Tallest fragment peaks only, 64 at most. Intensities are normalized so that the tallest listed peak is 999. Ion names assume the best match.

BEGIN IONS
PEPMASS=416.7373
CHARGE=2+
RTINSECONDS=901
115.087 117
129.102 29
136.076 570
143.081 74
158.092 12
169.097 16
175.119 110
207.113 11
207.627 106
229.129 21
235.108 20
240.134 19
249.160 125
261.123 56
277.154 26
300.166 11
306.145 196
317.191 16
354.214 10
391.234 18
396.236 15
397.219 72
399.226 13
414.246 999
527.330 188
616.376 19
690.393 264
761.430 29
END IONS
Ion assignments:
mz,ion
175.119,y1 +R
317.191,y3 +AA
414.246,y4 +P
207.627,y4^2
527.330,y5 +I
690.393,y6 +Y
761.430,y7 +A
143.081,b2 +AA
306.145,b3 +Y
158.092,y1-NH3
229.129,y2-NH3
300.166,y3-NH3
396.236,y4-H2O
397.219,y4-NH3
115.087,a2
169.097,internal PA
207.113,internal AY-CO
235.108,internal AY
240.134,internal PAA
249.160,internal YI-CO
277.154,internal YI
136.076,Y immonium
Leading candidate: AAYIPAAR - 0.99
Calculated mass: 831.4603 Da
Share of listed intensity explained: 95%
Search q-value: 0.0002
From protein: Uncharacterized protein (Amuc_1731, B2UMJ3)
Location: 480-487
Organism: Akkermansia muciniphila

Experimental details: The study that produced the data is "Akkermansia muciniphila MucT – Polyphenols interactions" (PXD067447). The sample analysed here came from Akkermansia muciniphila ATCC BAA-835. The peptides result from digestion with trypsin. These are HCD spectra acquired on Orbitrap Exploris 480.